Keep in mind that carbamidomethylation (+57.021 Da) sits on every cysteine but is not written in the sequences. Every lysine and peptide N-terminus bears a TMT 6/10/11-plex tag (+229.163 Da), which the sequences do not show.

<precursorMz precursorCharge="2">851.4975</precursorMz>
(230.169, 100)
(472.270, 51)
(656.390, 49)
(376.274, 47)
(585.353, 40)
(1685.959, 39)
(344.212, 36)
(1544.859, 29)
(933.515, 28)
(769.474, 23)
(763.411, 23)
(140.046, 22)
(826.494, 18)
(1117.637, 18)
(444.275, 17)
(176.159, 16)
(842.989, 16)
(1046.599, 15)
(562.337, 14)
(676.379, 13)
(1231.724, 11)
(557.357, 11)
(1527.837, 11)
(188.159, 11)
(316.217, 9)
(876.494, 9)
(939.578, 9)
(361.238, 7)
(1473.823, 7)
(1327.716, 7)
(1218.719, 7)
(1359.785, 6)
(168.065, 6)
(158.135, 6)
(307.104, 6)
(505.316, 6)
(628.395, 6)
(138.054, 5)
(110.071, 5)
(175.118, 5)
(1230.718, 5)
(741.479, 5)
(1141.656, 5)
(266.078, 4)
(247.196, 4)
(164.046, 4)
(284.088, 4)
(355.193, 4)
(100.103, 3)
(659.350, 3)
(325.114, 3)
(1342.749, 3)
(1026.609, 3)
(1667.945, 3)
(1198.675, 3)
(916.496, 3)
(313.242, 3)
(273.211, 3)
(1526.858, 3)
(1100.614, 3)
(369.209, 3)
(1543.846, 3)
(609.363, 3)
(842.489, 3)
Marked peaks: 376.27 y1, 505.32 y2, 562.34 y3, 676.38 y4, 763.41 y5, 876.49 y6, 933.52 y7, 1046.60 y8, 1117.64 y9, 1230.72 y10, 344.21 b1, 472.27 b2, 585.35 b3, 656.39 b4, 769.47 b5, 826.49 b6, 939.58 b7, 1026.61 b8, 659.35 y4-17, 916.50 y7-17, 1100.61 y9-17, 316.22 a1, 444.28 a2, 557.36 a3, 628.40 a4, 741.48 a5, 842.49 precursor-18^2+, 842.99 precursor-17^2+, 230.17 cleaved tag
Possible sequences:
  NQLALGLSNGEK - 0.99
Calculated monoisotopic mass: 1700.9827 Da
Precursor mass error: -1.3 ppm
Matched intensity: 69%
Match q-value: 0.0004
From protein: Apoptosis-inducing factor 1, mitochondrial (NEMVEDRAFT_v1g79630, A7RFR9)
Organism: Nematostella vectensis
Order not fixed by the main ion series: none

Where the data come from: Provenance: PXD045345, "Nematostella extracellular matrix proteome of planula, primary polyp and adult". Taxonomy: Nematostella vectensis. Experimental condition: material: decellularized mesoglea (extracellular matrix). Enzymatic digestion was performed using trypsin. The instrument was Q Exactive.